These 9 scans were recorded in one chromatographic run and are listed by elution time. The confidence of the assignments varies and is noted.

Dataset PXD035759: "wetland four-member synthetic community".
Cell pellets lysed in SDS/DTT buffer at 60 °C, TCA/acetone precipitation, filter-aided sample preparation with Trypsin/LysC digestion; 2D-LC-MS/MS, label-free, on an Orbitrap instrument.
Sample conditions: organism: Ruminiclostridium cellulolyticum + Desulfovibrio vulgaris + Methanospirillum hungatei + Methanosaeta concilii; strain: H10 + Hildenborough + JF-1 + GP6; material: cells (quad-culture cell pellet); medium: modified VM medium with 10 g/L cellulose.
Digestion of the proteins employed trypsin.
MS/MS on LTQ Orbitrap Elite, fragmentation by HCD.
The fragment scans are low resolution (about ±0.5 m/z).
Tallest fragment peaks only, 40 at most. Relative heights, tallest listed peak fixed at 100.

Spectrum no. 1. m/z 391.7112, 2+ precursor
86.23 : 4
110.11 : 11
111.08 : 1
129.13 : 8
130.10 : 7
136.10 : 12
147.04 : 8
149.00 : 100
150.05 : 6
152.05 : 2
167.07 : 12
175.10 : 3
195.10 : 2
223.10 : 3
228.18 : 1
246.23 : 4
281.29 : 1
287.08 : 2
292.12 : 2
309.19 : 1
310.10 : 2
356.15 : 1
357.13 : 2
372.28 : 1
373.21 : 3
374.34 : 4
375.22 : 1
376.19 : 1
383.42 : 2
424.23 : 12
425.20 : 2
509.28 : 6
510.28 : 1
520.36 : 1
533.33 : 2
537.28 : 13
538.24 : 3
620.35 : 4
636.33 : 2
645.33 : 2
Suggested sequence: HGDNIVK
Confidence: 90%
Calculated monoisotopic mass: 781.4083 Da
Species: Ruminiclostridium cellulolyticum
Peak identities:
- 537.28: b5
- 424.23: b4
- 167.07: a2
- 147.04: y1
- 129.13: y1-18
- 509.28: a5
- 246.23: y2
- 86.23: L/I immonium
- 538.24: b5 M+1
- 310.10: b3
- 645.33: y6
- 636.33: b6
- 425.20: b4 M+1

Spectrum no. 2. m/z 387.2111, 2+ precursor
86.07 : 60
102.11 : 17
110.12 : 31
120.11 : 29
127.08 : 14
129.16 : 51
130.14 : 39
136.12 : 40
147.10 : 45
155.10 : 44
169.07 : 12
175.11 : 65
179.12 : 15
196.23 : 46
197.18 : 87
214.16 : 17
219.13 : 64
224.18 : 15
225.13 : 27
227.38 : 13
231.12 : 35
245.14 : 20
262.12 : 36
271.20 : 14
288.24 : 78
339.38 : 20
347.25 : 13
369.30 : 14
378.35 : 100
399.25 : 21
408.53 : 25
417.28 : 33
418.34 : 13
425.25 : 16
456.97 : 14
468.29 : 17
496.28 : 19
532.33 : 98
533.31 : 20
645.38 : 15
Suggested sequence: AGLDEIR
Confidence: 90%
Calculated monoisotopic mass: 772.4079 Da
Species: Methanothrix soehngenii
Peak identities:
- 378.35: precursor-18(2+)
- 532.33: y4
- 288.24: y2
- 175.11: y1
- 86.07: L/I immonium
- 129.16: b2
- 417.28: y3
- 399.25: y3-18
- 533.31: y4 M+1
- 468.29: b5-18
- 214.16: a3
- 645.38: y5
- 224.18: b3-18
- 271.20: y2-17
- 418.34: y3 M+1

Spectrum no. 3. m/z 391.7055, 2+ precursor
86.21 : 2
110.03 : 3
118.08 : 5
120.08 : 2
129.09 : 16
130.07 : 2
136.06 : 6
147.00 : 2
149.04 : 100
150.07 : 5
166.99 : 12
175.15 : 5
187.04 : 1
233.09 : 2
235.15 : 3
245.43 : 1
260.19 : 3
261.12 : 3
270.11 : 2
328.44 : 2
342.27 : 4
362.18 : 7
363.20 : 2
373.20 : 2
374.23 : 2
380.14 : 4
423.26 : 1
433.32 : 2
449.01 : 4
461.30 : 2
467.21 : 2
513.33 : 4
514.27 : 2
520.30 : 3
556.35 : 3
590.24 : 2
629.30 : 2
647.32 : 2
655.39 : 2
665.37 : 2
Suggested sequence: EIHVEGV
Confidence: 55%
Peak identities:
- 362.18: b3-18
- 175.15: y2
- 118.08: y1
- 380.14: b3
- 110.03: H immonium
- 647.32: b6-18
- 461.30: b4-18
- 590.24: b5-18
- 363.20: b3-18 M+1

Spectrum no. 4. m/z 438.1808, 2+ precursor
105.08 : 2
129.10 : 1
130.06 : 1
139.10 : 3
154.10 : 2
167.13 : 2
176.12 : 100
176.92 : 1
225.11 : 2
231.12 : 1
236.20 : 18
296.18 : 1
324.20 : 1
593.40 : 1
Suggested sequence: no peptide assigned

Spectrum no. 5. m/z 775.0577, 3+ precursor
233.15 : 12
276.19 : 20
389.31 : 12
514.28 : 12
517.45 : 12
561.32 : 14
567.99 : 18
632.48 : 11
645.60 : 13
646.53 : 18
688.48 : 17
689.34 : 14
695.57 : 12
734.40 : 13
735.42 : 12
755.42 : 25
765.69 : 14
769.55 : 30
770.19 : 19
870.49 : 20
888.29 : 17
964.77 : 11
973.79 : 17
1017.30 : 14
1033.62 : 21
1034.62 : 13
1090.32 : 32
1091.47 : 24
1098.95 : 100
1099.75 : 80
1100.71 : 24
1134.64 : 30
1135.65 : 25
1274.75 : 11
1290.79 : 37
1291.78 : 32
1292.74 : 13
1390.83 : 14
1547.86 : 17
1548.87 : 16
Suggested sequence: no reliable match

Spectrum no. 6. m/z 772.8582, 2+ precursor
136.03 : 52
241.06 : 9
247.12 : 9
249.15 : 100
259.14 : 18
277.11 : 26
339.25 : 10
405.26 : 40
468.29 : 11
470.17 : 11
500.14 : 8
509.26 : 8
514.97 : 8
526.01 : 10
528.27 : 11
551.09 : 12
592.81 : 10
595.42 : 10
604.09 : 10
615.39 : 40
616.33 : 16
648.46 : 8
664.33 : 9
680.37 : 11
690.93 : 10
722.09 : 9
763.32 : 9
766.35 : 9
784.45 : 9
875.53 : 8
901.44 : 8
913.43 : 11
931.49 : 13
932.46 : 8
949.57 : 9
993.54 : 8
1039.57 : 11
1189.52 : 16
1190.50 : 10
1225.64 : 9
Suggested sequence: no peptide assigned

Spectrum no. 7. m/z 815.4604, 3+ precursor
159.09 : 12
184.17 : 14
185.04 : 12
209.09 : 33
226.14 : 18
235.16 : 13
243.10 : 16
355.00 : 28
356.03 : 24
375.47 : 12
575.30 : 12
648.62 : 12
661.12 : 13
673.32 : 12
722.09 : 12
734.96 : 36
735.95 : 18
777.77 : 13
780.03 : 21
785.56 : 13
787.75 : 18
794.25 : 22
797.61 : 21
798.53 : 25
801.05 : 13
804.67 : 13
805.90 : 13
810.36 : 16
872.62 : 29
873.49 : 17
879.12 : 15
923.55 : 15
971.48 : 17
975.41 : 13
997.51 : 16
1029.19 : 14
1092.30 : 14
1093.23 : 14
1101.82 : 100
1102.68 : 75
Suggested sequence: unassigned

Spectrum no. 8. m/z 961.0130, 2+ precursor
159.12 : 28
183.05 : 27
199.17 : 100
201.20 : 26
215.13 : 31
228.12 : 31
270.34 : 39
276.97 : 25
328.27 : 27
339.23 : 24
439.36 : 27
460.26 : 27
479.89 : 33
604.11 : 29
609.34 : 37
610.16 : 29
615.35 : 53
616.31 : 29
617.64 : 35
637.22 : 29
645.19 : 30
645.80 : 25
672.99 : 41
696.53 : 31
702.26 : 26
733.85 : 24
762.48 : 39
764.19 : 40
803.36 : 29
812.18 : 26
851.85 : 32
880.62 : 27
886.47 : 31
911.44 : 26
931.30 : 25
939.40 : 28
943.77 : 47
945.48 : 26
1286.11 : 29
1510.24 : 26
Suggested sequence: no peptide assigned

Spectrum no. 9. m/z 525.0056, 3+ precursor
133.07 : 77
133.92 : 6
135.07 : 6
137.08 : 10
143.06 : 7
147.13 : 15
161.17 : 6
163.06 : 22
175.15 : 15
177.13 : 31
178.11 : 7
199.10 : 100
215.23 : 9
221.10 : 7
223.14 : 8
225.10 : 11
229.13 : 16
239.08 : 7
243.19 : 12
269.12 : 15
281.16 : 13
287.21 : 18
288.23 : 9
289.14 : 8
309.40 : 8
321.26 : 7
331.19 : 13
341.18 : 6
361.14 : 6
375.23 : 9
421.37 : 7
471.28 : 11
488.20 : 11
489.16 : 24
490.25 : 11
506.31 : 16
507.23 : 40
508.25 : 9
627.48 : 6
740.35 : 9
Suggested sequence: none found